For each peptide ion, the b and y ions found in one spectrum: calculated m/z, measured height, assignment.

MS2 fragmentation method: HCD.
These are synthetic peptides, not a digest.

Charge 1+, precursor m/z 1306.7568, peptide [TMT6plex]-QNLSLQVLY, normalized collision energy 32
358.229	150	b1
472.272	290	b2
585.356	340	b3
672.388	589	b4
785.472	410	b5
913.530	999	b6
1012.599	500	b7
1125.683	220	b8

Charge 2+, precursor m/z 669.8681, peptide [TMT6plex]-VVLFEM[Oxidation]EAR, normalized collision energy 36
175.119	440	y1
246.156	999	y2
329.239	769	b1
375.199	80	y3
428.307	539	b2
522.234	50	y4
541.391	579	b3
688.460	450	b4
798.345	70	y6
817.502	629	b5
911.429	60	y7
964.538	20	b6
1010.498	120	y8
1093.580	90	b7

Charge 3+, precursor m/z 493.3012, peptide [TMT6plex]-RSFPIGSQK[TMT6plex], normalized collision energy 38
193.639	100	b1++
237.155	220	b2++
310.690	280	b3++
359.216	719	b4++
376.276	909	y1
386.271	100	b1
415.758	160	b5++
429.766	70	y6++
444.269	190	b6++
487.785	100	b7++
504.334	260	y2
551.814	100	b8++
591.366	250	y3
620.372	140	b3
648.388	999	y4
761.472	140	y5
830.509	140	b5
858.525	100	y6
887.530	60	b6
1005.593	40	y7

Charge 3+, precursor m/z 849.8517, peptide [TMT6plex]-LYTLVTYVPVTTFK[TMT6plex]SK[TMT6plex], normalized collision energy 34
343.254	290	b1
376.276	180	y1
410.786	30	y3++
463.308	140	y2
484.321	70	y4++
506.318	140	b2
534.845	60	y5++
585.368	140	y6++
607.365	180	b3
683.429	999	y8++
720.449	280	b4
732.963	170	y9++
814.495	150	y10++
819.518	250	b5
865.019	250	y11++
914.553	140	y12++
920.565	200	b6
967.634	80	y4
1021.619	40	y14++
1068.682	40	y5
1083.629	110	b7
1086.640	40	b15++
1169.729	70	y6
1182.697	160	b8
1365.851	370	y8

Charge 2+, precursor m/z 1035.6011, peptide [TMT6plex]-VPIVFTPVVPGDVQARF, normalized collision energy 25
329.239	999	b1
426.291	10	b2
539.375	70	b3
620.352	220	y5
638.444	150	b4
785.512	100	b5
871.485	260	y16++
886.560	200	b6
889.453	180	y8
953.062	50	b16++
988.521	30	y9
1082.681	30	b8
1181.750	140	b9
1184.642	290	y11
1285.690	110	y12
1432.758	140	y13
1450.851	110	b12
1531.827	50	y14
1741.964	559	y16

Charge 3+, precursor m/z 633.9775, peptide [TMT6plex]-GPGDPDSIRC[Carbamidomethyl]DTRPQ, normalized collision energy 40
147.076	50	y1
244.129	280	y2
287.192	110	b1
400.230	20	y3
441.266	50	b3
501.278	519	y4
523.264	10	y8++
556.293	999	b4
562.799	20	b9++
566.780	320	y9++
616.305	40	y5
642.814	10	b10++
672.820	470	y11++
700.327	140	b11++
750.851	20	b12++
768.373	130	b6
776.336	80	y6
807.370	10	y14++
855.405	50	b7

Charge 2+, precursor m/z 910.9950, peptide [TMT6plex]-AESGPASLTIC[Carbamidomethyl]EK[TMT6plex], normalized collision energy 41
301.207	669	b1
376.276	639	y1
430.250	999	b2
505.318	250	y2
517.282	529	b3
574.303	609	b4
665.349	659	y3
671.356	170	b5
742.393	420	b6
778.433	260	y4
829.425	639	b7
879.481	300	y5
942.509	260	b8
992.565	110	y6
1043.557	220	b9
1079.597	100	y7
1156.641	60	b10
1247.687	60	y9
1304.708	60	y10

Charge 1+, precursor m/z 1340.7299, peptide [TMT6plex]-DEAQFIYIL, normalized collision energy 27
345.197	70	b1
474.240	90	b2
545.277	110	b3
673.335	370	b4
820.404	649	b5
933.488	999	b6
1096.551	799	b7
1209.635	679	b8

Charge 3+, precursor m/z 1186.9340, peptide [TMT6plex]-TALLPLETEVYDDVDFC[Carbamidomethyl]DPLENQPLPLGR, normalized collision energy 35
175.119	60	y1
232.140	170	y2
331.218	30	b1
345.224	20	y3
402.255	90	b2
442.277	559	y4
515.339	350	b3
555.361	30	y5
617.351	20	y11++
628.423	999	b4
652.414	420	y6
725.476	30	b5
780.473	70	y7
838.560	160	b6
894.516	180	y8
967.603	180	b7
1023.558	120	y9
1068.650	80	b8
1136.642	20	y10
1197.693	200	b9
1233.695	470	y11
1296.761	150	b10
1348.722	120	y12
1459.825	40	b11
1508.753	90	y13
1574.852	30	b12
1655.821	50	y14
1689.878	60	b13
1770.848	70	y15
1788.947	20	b14
1869.916	10	y16
1903.974	20	b15

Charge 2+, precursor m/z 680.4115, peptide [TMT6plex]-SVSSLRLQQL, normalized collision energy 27
260.160	236	y2
317.202	301	b1
388.219	75	y3
416.271	333	b2
430.264	236	b6++
486.806	118	b7++
503.303	118	b3
550.835	183	b8++
590.335	107	b4
614.864	999	b9++
657.404	161	y5
703.419	140	b5
857.520	97	y7
944.552	247	y8
1043.621	161	y9
1100.662	86	b8

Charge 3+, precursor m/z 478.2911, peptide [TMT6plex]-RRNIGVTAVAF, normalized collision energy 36
166.086	599	y1
193.639	20	b1++
237.123	130	y2
328.711	20	b3++
386.271	20	b1
413.764	30	b5++
463.298	40	b6++
513.822	410	b7++
549.341	999	b8++
598.875	390	b9++
634.393	80	b10++
1026.637	10	b7
1097.674	40	b8